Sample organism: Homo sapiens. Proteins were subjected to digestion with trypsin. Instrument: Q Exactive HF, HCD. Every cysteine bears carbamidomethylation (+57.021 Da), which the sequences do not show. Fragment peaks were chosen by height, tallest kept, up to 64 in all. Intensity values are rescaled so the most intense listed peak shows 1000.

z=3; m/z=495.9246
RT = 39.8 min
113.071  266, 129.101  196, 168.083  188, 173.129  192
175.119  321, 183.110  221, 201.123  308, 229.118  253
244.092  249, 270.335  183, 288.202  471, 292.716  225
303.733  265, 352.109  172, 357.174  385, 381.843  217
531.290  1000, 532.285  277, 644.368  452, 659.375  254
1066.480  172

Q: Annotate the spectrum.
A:
mz,ion
175.119,y1
288.202,y2
531.290,y4
644.368,y5
229.118,b2
357.174,b3
201.123,a2
244.092,int DQ

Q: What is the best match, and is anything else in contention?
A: {"LDQVEQELNELR": "99%"}

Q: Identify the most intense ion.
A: Peak at m/z 531.290, assigned y4: the last 4 residues (NELR), charge 1+.